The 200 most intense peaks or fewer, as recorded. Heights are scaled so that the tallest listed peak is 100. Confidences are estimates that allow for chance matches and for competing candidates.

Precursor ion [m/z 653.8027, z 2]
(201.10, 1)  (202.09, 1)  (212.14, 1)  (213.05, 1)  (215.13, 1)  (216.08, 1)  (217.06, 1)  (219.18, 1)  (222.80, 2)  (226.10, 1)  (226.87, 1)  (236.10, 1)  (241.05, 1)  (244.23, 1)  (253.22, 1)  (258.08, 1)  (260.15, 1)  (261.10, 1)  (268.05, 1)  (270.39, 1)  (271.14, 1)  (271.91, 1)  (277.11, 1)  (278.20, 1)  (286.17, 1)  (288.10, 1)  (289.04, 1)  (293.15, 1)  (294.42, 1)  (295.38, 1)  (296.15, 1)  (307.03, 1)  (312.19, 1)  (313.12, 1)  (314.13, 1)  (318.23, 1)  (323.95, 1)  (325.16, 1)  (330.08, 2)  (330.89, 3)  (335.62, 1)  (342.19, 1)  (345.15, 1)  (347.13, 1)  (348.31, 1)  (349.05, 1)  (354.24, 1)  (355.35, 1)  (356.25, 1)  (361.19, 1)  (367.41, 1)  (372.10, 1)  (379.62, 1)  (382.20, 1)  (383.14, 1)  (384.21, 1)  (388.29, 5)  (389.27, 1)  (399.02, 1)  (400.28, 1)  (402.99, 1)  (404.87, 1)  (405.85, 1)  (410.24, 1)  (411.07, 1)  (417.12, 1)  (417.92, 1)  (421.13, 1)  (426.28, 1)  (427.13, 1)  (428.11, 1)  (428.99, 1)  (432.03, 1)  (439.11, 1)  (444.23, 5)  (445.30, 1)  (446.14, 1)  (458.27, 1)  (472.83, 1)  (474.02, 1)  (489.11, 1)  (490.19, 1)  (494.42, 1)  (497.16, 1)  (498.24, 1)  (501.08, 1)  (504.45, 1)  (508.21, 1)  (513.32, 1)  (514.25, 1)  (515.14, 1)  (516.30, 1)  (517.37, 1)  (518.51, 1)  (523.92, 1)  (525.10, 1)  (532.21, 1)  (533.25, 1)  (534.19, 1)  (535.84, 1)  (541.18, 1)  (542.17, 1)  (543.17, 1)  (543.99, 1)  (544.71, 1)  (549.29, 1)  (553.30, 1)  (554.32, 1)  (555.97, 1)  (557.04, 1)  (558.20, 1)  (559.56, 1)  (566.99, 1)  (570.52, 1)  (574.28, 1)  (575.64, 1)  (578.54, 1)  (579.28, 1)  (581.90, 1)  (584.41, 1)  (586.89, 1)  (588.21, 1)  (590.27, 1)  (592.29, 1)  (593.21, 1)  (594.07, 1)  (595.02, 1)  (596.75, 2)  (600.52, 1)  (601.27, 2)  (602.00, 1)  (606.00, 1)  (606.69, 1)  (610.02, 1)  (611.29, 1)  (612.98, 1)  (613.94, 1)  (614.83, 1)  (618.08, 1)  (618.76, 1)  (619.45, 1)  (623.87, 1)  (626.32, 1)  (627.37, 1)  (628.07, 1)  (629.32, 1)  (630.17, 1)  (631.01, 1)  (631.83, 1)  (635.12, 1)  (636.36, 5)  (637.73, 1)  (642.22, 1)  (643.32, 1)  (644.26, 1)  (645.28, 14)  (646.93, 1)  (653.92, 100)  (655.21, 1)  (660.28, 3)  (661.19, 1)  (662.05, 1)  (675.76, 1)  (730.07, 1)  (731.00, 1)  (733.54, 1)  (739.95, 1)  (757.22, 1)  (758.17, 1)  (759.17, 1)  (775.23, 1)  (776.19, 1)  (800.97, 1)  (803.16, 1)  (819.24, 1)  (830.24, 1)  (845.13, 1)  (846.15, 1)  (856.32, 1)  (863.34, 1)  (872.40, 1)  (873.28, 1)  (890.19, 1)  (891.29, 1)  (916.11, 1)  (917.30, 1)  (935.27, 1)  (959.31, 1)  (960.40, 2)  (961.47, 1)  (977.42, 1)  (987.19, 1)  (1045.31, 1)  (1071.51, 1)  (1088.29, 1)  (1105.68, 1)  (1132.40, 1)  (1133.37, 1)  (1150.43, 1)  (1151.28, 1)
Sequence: NSQSDDTDIRR
Confidence in the match: 0.99
Calculated monoisotopic mass: 1305.5909 Da
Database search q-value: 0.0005
Taxon: Bacillus subtilis
Specificity: one end was not made by the enzyme
Annotation: 202.09 b2, 312.19 b3-H2O, 330.08 b3, 388.29 y6²⁺, 417.12 b4, 444.23 y3, 445.30 y3 iso1, 515.14 b5-NH3, 532.21 b5, 596.75 y10²⁺, 630.17 b6-NH3, 642.22 y5-H2O, 646.93 b6, 660.28 y5, 661.19 y5 iso1, 775.23 y6, 776.19 y6 iso1, 846.15 b8-NH3, 863.34 b8, 960.40 y8-NH3, 961.47 y8-NH3 iso1, 977.42 y8, 1132.40 b10, 1133.37 b10 iso1

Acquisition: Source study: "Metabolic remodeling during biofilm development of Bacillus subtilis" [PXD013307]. Source species: Bacillus subtilis subsp. subtilis NCIB 3610 = ATCC 6051 = DSM 10. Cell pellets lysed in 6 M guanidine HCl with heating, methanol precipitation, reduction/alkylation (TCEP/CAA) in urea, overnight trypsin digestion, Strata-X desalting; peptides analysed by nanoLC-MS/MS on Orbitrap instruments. Proteolysis was carried out with trypsin. Fragmentation used: HCD. The fragment scans are low resolution (about ±0.5 m/z).